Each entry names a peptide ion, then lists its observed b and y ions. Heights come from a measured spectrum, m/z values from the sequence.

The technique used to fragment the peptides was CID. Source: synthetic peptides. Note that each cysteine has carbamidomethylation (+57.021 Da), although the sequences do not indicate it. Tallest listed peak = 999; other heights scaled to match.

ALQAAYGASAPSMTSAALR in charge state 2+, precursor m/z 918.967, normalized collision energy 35
-----
288.2030 ... 6 = y2
313.1870 ... 12 = b3
359.2401 ... 15 = y3
384.2242 ... 13 = b4
430.2773 ... 10 = y4
455.2613 ... 29 = b5
467.2448 ... 5 = y9^2
502.7633 ... 11 = y10^2
517.3093 ... 19 = y5
546.2793 ... 2 = y11^2
581.7979 ... 10 = y12^2
610.3086 ... 5 = y13^2
618.3246 ... 145 = b6
618.3569 ... 145 = y6
675.3461 ... 30 = b7
691.8403 ... 4 = y14^2
727.3588 ... 10 = y15^2
746.3832 ... 233 = b8
749.3975 ... 21 = y7
826.9067 ... 31 = y17^2
833.4152 ... 193 = b9
836.4294 ... 15 = y8
883.4487 ... 18 = y18^2
904.4523 ... 202 = b10
933.4822 ... 999 = y9
1001.5051 ... 11 = b11
1004.5193 ... 304 = y10
1088.5371 ... 8 = b12
1091.5514 ... 307 = y11
1162.5885 ... 107 = y12
1219.5776 ... 289 = b13
1219.6100 ... 289 = y13
1320.6252 ... 13 = b14
1382.6732 ... 117 = y14
1407.6573 ... 10 = b15
1453.7104 ... 27 = y15
1478.6945 ... 30 = b16
1524.7476 ... 17 = y16
1549.7316 ... 21 = b17
1662.8156 ... 20 = b18
-----

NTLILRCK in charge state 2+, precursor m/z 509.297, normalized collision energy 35
-----
147.1128 ... 8 = y1
216.0979 ... 268 = b2
307.1435 ... 103 = y2
329.1819 ... 324 = b3
345.2100 ... 35 = y5^2
356.2292 ... 6 = b6^2
401.7520 ... 588 = y6^2
436.2446 ... 10 = b7^2
442.2660 ... 156 = b4
452.2758 ... 335 = y7^2
463.2446 ... 306 = y3
555.3501 ... 23 = b5
576.3286 ... 875 = y4
689.4127 ... 999 = y5
711.4512 ... 176 = b6
802.4968 ... 629 = y6
871.4818 ... 120 = b7
903.5444 ... 11 = y7
-----

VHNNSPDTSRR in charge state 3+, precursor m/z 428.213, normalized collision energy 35
-----
166.1137 ... 31 = y2^2
175.1190 ... 16 = y1
176.0924 ... 3 = b3^2
237.1346 ... 192 = b2
260.1535 ... 141 = y4^2
317.6670 ... 1 = y5^2
331.2201 ... 7 = y2
351.1775 ... 302 = b3
366.1934 ... 7 = y6^2
382.6697 ... 20 = b7^2
409.7094 ... 260 = y7^2
465.2205 ... 28 = b4
466.7309 ... 103 = y8^2
519.2997 ... 18 = y4
523.7523 ... 999 = y9^2
552.2525 ... 7 = b5
592.2818 ... 61 = y10^2
634.3267 ... 1 = y5
731.3795 ... 3 = y6
764.3322 ... 27 = b7
818.4115 ... 2 = y7
-----

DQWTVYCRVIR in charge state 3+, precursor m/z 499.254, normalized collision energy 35
-----
175.1190 ... 3 = y1
244.0928 ... 169 = b2
272.1899 ... 7 = y4^2
288.2030 ... 2 = y2
352.2052 ... 10 = y5^2
387.2714 ... 3 = y3
430.1721 ... 38 = b3
433.7369 ... 109 = y6^2
483.2711 ... 69 = y7^2
531.2198 ... 12 = b4
533.7949 ... 318 = y8^2
543.3726 ... 1 = y4
555.2453 ... 1 = b8^2
604.7795 ... 3 = b9^2
626.8346 ... 999 = y9^2
630.2882 ... 6 = b5
703.4032 ... 1 = y5
793.3515 ... 1 = b6
-----

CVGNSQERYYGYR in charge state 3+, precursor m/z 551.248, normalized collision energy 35
-----
175.1190 ... 4 = y1
198.1055 ... 1 = y3^2
260.1064 ... 63 = b2
279.6372 ... 3 = y4^2
317.1278 ... 12 = b3
338.1823 ... 2 = y2
361.1689 ... 1 = y5^2
395.2037 ... 19 = y3
431.1707 ... 9 = b4
439.2194 ... 31 = y6^2
466.2061 ... 5 = b8^2
503.7407 ... 32 = y7^2
518.2028 ... 6 = b5
547.7378 ... 1 = b9^2
558.2671 ... 17 = y4
567.7700 ... 31 = y8^2
611.2860 ... 61 = y9^2
629.2695 ... 5 = b10^2
646.2614 ... 1 = b6
657.7802 ... 2 = b11^2
668.3074 ... 77 = y10^2
696.8182 ... 999 = y11^2
721.3304 ... 10 = y5
739.3119 ... 4 = b12^2
746.3524 ... 68 = y12^2
775.3040 ... 2 = b7
877.4315 ... 3 = y6
931.4050 ... 1 = b8
1094.4684 ... 1 = b9
-----

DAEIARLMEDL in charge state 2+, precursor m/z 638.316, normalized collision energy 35
-----
187.0713 ... 36 = b2
247.1288 ... 203 = y2
316.1139 ... 190 = b3
376.1714 ... 269 = y3
385.2138 ... 12 = b7^2
424.2207 ... 4 = y7^2
429.1980 ... 135 = b4
450.7340 ... 25 = b8^2
480.7628 ... 21 = y8^2
500.2351 ... 113 = b5
507.2119 ... 331 = y4
515.2553 ... 114 = b9^2
545.2841 ... 86 = y9^2
572.7688 ... 624 = b10^2
580.8026 ... 36 = y10^2
620.2960 ... 350 = y5
656.3362 ... 205 = b6
769.4203 ... 320 = b7
776.3971 ... 188 = y6
847.4342 ... 369 = y7
900.4608 ... 999 = b8
960.5182 ... 178 = y8
1029.5034 ... 574 = b9
1089.5609 ... 33 = y9
1144.5303 ... 228 = b10
1160.5980 ... 2 = y10
-----

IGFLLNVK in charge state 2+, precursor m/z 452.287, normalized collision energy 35
-----
147.1128 ... 22 = y1
171.1128 ... 257 = b2
237.1577 ... 1 = y4^2
246.1812 ... 36 = y2
293.6998 ... 1 = y5^2
318.1812 ... 308 = b3
360.2242 ... 217 = y3
395.7447 ... 10 = y7^2
431.2653 ... 221 = b4
473.3082 ... 776 = y4
544.3494 ... 99 = b5
586.3923 ... 723 = y5
658.3923 ... 19 = b6
733.4607 ... 999 = y6
757.4607 ... 24 = b7
790.4822 ... 936 = y7
-----

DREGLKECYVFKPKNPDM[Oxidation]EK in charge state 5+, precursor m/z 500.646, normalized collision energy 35
-----
147.1128 ... 39 = y1
201.0926 ... 36 = b3^2
212.0990 ... 10 = y3^2
272.1353 ... 177 = b2
276.1554 ... 159 = y2
276.8119 ... 47 = b7^3
286.1454 ... 177 = b5^2
293.1410 ... 18 = y7^3
318.1389 ... 544 = y5^2
325.4919 ... 47 = y8^3
330.1554 ... 10 = b8^3
350.1928 ... 33 = b6^2
368.1902 ... 16 = y9^3
375.1603 ... 254 = y6^2
384.5099 ... 40 = b9^3
401.1779 ... 249 = b3
414.7141 ... 64 = b7^2
417.2130 ... 64 = y10^3
417.5327 ... 64 = b10^3
423.1908 ... 327 = y3
439.2078 ... 76 = y7^2
450.2358 ... 105 = y11^3
458.1994 ... 192 = b4
494.7295 ... 110 = b8^2
509.2538 ... 47 = b12^3
538.2177 ... 175 = y4
541.6047 ... 83 = b13^3
551.7817 ... 103 = y9^2
557.9338 ... 117 = y13^3
571.2834 ... 686 = b5
576.2611 ... 422 = b9^2
584.3030 ... 731 = b14^3
600.9480 ... 180 = y14^3
622.3173 ... 479 = b15^3
625.3159 ... 999 = y10^2
625.7953 ... 999 = b10^2
635.2705 ... 629 = y5
654.6683 ... 35 = b16^3
674.8501 ... 226 = y11^2
681.3410 ... 70 = y16^3
693.0106 ... 94 = b17^3
699.3295 ... 455 = b11^2
699.3784 ... 455 = b6
700.3482 ... 129 = y17^3
743.3624 ... 24 = y18^3
749.3134 ... 129 = y6
756.3818 ... 69 = y12^2
763.3770 ... 173 = b12^2
785.0366 ... 16 = b19^3
795.3961 ... 12 = y19^3
811.9034 ... 29 = b13^2
828.4210 ... 87 = b7
836.3971 ... 14 = y13^2
877.4084 ... 19 = y7
900.9184 ... 12 = y14^2
932.9724 ... 6 = b15^2
974.4612 ... 168 = y8
981.4987 ... 3 = b16^2
988.4517 ... 3 = b8
1021.5079 ... 2 = y16^2
1102.5562 ... 1 = y9
1114.5399 ... 1 = y18^2
1151.5150 ... 7 = b9
1192.5905 ... 2 = y19^2
1249.6245 ... 1 = y10
1250.5834 ... 11 = b10
1397.6519 ... 1 = b11
-----

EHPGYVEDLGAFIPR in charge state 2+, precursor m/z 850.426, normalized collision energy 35
-----
267.1088 ... 66 = b2
272.1717 ... 59 = y2
364.1616 ... 7 = b3
385.2558 ... 63 = y3
387.2371 ... 4 = y7^2
421.1830 ... 6 = b4
464.1958 ... 2 = b8^2
509.2718 ... 3 = y9^2
532.3242 ... 51 = y4
549.2485 ... 8 = b10^2
558.8060 ... 6 = y10^2
584.2463 ... 39 = b5
603.3613 ... 54 = y5
640.3377 ... 13 = y11^2
658.3013 ... 10 = b12^2
660.3828 ... 126 = y6
683.3148 ... 45 = b6
714.8433 ... 10 = b13^2
717.3748 ... 999 = y13^2
763.3698 ... 13 = b14^2
773.4669 ... 168 = y7
785.9042 ... 59 = y14^2
812.3574 ... 35 = b7
888.4938 ... 91 = y8
927.3843 ... 61 = b8
1017.5364 ... 196 = y9
1040.4684 ... 38 = b9
1097.4899 ... 29 = b10
1116.6047 ... 174 = y10
1168.5270 ... 21 = b11
1279.6681 ... 43 = y11
1315.5953 ... 24 = b12
1336.6896 ... 38 = y12
1428.6794 ... 50 = b13
1433.7423 ... 707 = y13
1525.7322 ... 5 = b14
1570.8013 ... 8 = y14
-----

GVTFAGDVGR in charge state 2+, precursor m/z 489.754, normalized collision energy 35
-----
157.0972 ... 94 = b2
175.1190 ... 47 = y1
232.1404 ... 88 = y2
252.1323 ... 13 = y5^2
258.1448 ... 132 = b3
287.6508 ... 11 = y6^2
331.2088 ... 107 = y3
361.1850 ... 48 = y7^2
411.7089 ... 872 = y8^2
446.2358 ... 148 = y4
461.2431 ... 42 = y9^2
476.2504 ... 531 = b5
503.2572 ... 999 = y5
533.2719 ... 75 = b6
574.2944 ... 679 = y6
648.2988 ... 63 = b7
721.3628 ... 338 = y7
747.3672 ... 90 = b8
804.3887 ... 44 = b9
822.4105 ... 264 = y8
-----

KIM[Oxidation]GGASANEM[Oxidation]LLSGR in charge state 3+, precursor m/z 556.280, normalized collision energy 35
-----
175.1190 ... 35 = y1
195.1145 ... 4 = b3^2
232.1404 ... 188 = y2
242.1863 ... 12 = b2
252.1360 ... 2 = b5^2
273.1739 ... 30 = y5^2
319.1725 ... 999 = y3
331.1705 ... 11 = b7^2
346.6916 ... 104 = y6^2
366.6891 ... 42 = b8^2
389.2217 ... 62 = b3
411.2129 ... 81 = y7^2
423.7105 ... 76 = b9^2
432.2565 ... 855 = y4
446.2432 ... 19 = b4
468.2344 ... 193 = y8^2
488.2318 ... 275 = b10^2
503.7529 ... 78 = y9^2
545.3406 ... 516 = y5
547.2690 ... 173 = y10^2
561.7495 ... 72 = b11^2
574.3018 ... 144 = b6
582.7875 ... 7 = y11^2
611.2982 ... 56 = y12^2
618.2916 ... 743 = b12^2
639.8090 ... 67 = y13^2
661.3338 ... 116 = b7
674.8336 ... 490 = b13^2
692.3760 ... 250 = y6
713.3267 ... 31 = y14^2
718.3496 ... 369 = b14^2
732.3709 ... 162 = b8
746.8604 ... 23 = b15^2
769.8687 ... 106 = y15^2
821.4186 ... 76 = y7
846.4138 ... 78 = b9
935.4615 ... 31 = y8
975.4564 ... 55 = b10
1122.4918 ... 16 = b11
1164.5677 ... 2 = y11
1221.5892 ... 57 = y12
1235.5759 ... 5 = b12
-----

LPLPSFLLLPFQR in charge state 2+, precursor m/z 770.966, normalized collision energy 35
-----
303.1775 ... 7 = y2
324.2282 ... 96 = b3
421.2809 ... 13 = b4
450.2459 ... 7 = y3
508.3130 ... 54 = b5
547.2987 ... 973 = y4
560.8293 ... 29 = y9^2
609.3557 ... 171 = y10^2
655.3813 ... 116 = b6
660.3828 ... 491 = y5
665.8977 ... 171 = y11^2
714.4241 ... 285 = y12^2
773.4669 ... 33 = y6
881.5495 ... 278 = b8
886.5509 ... 234 = y7
994.6335 ... 280 = b9
1033.6193 ... 81 = y8
1091.6863 ... 11 = b10
1120.6514 ... 90 = y9
1217.7041 ... 999 = y10
1238.7548 ... 12 = b11
1330.7882 ... 153 = y11
1366.8134 ... 25 = b12
-----

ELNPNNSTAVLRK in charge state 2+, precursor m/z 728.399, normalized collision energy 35
-----
243.1339 ... 39 = b2
303.2139 ... 78 = y2
357.1768 ... 43 = b3
416.2980 ... 150 = y3
454.2296 ... 10 = b4
501.7882 ... 21 = y9^2
515.3664 ... 89 = y4
550.3146 ... 999 = y10^2
568.2725 ... 25 = b5
586.4035 ... 92 = y5
607.3360 ... 794 = y11^2
655.3466 ... 87 = b12^2
663.8781 ... 265 = y12^2
682.3155 ... 43 = b6
687.4512 ... 137 = y6
769.3475 ... 11 = b7
774.4832 ... 183 = y7
870.3952 ... 22 = b8
888.5261 ... 136 = y8
941.4323 ... 27 = b9
1002.5691 ... 69 = y9
1040.5007 ... 42 = b10
1099.6218 ... 816 = y10
1153.5848 ... 19 = b11
1213.6648 ... 72 = y11
1309.6859 ... 39 = b12
1326.7488 ... 6 = y12
-----

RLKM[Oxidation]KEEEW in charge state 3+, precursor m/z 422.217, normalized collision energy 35
-----
199.6473 ... 1 = b3^2
205.0972 ... 137 = y1
270.1924 ... 18 = b2
273.1650 ... 2 = b4^2
334.1397 ... 5 = y2
337.2125 ... 15 = b5^2
360.6636 ... 17 = y5^2
398.2874 ... 36 = b3
463.1823 ... 4 = y3
466.2551 ... 86 = b7^2
498.2288 ... 5 = y7^2
530.7764 ... 999 = b8^2
545.3228 ... 6 = b4
554.7708 ... 2 = y8^2
592.2249 ... 3 = y4
673.4178 ... 5 = b5
720.3199 ... 6 = y5
802.4604 ... 2 = b6
867.3553 ... 2 = y6
995.4503 ... 1 = y7
1060.5455 ... 1 = b8
-----